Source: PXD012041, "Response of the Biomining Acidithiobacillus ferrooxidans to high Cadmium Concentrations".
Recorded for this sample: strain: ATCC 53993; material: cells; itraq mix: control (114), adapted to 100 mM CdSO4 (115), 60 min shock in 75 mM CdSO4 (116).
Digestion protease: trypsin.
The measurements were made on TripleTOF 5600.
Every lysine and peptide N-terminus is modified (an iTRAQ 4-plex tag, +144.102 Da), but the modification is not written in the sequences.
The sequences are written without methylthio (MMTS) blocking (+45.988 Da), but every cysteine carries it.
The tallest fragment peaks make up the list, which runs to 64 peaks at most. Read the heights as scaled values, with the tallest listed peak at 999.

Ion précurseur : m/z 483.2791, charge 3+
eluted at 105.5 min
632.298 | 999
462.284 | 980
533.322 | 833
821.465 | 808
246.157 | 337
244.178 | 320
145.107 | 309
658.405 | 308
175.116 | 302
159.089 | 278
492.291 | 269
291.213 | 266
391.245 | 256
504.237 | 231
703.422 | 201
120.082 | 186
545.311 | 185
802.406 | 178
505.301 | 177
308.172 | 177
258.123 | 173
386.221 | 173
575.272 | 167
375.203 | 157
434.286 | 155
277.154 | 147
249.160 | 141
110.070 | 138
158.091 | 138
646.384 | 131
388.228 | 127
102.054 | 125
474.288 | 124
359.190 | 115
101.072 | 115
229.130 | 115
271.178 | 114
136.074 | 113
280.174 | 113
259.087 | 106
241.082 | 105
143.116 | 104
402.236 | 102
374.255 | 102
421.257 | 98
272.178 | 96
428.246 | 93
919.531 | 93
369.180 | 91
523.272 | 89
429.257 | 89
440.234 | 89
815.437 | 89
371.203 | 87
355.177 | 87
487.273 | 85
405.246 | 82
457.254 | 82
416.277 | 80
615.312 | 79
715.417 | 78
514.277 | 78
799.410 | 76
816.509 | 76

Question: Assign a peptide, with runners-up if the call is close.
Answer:
1. VFAALGIGAEEAR: 0.99

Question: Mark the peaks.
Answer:
102.05	immonium E
120.08	immonium F
158.09	y1-NH3+
175.12	y1+
229.13	y2-NH3+
244.18	b1+
246.16	y2+
375.20	y3+
391.25	b2+
434.29	a3+
462.28	b3+
504.24	y4+
533.32	b4+
575.27	y5+
632.30	y6+
703.42	b6+
802.41	y8+
816.51	b7+

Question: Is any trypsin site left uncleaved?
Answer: The peptide contains none.

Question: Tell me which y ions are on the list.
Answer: y1, y2, y3, y4, y5, y6 and y8.

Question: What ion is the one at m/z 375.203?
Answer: The ion observed at m/z 375.203 is y3+. It represents the last 3 residues (EAR), charge 1+.

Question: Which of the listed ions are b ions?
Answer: b1, b2, b3, b4, b6 and b7.